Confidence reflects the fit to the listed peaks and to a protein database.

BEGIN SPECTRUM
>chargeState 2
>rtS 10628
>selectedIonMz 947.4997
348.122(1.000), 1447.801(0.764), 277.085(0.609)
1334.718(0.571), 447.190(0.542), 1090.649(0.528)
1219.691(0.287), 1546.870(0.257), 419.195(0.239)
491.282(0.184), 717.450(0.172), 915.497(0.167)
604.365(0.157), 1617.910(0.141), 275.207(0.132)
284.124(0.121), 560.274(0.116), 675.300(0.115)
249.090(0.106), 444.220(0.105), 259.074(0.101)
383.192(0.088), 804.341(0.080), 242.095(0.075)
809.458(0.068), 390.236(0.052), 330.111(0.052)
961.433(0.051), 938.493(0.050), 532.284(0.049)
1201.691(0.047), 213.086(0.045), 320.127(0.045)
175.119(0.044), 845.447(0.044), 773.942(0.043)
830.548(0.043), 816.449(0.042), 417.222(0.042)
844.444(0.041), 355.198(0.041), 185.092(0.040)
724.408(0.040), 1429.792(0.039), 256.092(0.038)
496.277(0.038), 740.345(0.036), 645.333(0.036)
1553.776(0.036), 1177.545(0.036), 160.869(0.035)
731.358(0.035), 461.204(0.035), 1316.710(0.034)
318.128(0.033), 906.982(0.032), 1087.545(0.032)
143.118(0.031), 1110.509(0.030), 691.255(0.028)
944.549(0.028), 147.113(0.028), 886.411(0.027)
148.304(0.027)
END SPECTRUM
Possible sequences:
1. M(ox)EAVLDEPYILLTDKK [very high]
Monoisotopic mass: 1892.9805 Da | Explained intensity: 87% | Bonds covered: 12 of 15 | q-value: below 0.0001 | Observed mass: 1892.985 Da | Order not shown by the fragments: M1-E2, P8-I10
Fragment matches:
* 147.11 = y1
* 213.09 = b2-CH4SO
* 249.09 = a2
* 259.07 = b2-H2O
* 275.21 = y2
* 277.09 = b2
* 284.12 = b3-CH4SO
* 320.13 = a3
* 330.11 = b3-H2O
* 348.12 = b3
* 383.19 = b4-CH4SO
* 390.24 = y3
* 419.20 = a4
* 447.19 = b4
* 491.28 = y4
* 496.28 = b5-CH4SO
* 560.27 = b5
* 604.37 = y5
* 675.30 = b6
* 717.45 = y6
* 724.41 = y12++
* 740.35 = b7-CH4SO
* 773.94 = y13++
* 804.34 = b7
* 809.46 = y14++
* 915.50 = precursor-CH4SO++
* 938.49 = precursor-H2O++
* 1090.65 = y9
* 1177.55 = b10
* 1201.69 = y10-H2O
* 1219.69 = y10
* 1316.71 = y11-H2O
* 1334.72 = y11
* 1429.79 = y12-H2O
* 1447.80 = y12
* 1546.87 = y13
* 1617.91 = y14

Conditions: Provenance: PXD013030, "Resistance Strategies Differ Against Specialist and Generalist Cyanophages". The sample: organism: Synechococcus; treatment: cyanophage infection. Peptides were generated by digestion with trypsin. Instrument used: Q Exactive. Fragmentation used: HCD.